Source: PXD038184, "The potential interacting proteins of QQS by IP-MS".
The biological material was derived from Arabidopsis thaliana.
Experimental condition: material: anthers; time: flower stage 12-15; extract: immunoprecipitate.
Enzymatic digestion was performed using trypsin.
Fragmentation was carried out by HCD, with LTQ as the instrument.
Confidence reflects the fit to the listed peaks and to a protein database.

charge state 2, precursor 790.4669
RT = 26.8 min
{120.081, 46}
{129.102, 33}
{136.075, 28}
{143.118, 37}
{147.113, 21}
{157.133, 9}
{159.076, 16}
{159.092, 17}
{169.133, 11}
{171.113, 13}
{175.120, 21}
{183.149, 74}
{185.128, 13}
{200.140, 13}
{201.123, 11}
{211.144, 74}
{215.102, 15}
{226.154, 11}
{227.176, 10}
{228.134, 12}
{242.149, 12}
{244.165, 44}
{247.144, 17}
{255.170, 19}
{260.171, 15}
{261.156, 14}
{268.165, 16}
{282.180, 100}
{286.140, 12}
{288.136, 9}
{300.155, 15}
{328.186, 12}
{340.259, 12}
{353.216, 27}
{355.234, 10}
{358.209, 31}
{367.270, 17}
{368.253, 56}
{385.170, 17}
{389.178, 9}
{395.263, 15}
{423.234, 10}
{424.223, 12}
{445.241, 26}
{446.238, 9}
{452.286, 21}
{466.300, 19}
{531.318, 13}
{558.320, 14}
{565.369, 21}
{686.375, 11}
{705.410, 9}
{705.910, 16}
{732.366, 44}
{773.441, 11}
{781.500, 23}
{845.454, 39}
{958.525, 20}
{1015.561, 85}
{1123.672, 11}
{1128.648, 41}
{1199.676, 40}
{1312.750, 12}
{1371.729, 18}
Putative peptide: AVPLALGLLC[Propionamide]ISNPK (0.90)
Chemical formula: C72H126N18O19S
Monoisotopic mass: 1578.9167 Da
Precursor error: +1.6 ppm
Matched intensity: 50%
Cleavages seen: 13 of 14
Fragment annotation: 129.102 -> y1-H2O, 143.118 -> a2, 147.113 -> y1, 171.113 -> b2, 226.154 -> y2-H2O, 242.149 -> internal ALG, 244.165 -> y2, 268.165 -> b3, 282.180 -> internal PLA, 355.234 -> internal LALG, 358.209 -> y3, 395.263 -> internal PLAL, 423.234 -> y7++, 445.241 -> y4, 452.286 -> b5, 558.320 -> y5, 565.369 -> b6, 705.410 -> y13++, 705.910 -> y13++ M+1, 732.366 -> y6, 845.454 -> y7, 958.525 -> y8, 1015.561 -> y9, 1128.648 -> y10, 1199.676 -> y11, 1312.750 -> y12